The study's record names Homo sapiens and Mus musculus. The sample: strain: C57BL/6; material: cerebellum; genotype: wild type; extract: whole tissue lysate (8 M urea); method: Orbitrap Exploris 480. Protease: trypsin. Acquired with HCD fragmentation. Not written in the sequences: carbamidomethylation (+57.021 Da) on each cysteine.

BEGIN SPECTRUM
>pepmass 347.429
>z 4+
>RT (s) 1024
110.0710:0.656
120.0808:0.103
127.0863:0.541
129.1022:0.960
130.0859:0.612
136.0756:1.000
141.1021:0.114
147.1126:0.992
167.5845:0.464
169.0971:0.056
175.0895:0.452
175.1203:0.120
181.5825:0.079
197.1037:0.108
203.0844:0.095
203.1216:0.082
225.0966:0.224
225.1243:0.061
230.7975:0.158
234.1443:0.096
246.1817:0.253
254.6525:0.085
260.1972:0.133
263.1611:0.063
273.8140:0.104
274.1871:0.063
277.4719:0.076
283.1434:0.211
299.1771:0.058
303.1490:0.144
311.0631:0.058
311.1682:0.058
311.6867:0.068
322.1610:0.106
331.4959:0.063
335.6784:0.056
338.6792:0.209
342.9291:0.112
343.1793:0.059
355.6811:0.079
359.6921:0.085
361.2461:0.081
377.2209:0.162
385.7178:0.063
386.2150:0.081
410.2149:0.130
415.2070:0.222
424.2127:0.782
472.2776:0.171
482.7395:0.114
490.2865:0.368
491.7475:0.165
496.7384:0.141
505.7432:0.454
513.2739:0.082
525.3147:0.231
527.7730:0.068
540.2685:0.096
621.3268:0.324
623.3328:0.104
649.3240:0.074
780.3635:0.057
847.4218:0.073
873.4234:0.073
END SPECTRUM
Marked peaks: 147.1126 y1, 246.1817 y2, 377.2209 y3, 513.2739 y8++, 225.0966 b2, 181.5825 b3++, 303.1490 b5++, 359.6921 b6++, 847.4218 b7, 424.2127 b7++, 283.1434 b7+++, 505.7432 b8++, 129.1022 y1-H2O, 130.0859 y1-NH3, 415.2070 b7-H2O++, 496.7384 b8-H2O++, 197.1037 a2, 342.9291 prec-H2O++++, 110.0710 imm H, 136.0756 imm Y, 343.1793 prec-H2O++++ iso1
Sequence: HSHSRIEYMVK [very high]
Modifications: none; Formula: C60H95N19O17S; Monoisotopic mass: 1385.6874 Da; Backbone bonds with an ion: 8 of 10; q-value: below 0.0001; Organism: Mus musculus; Residues whose order the peaks leave open: H1-S2, S4-R5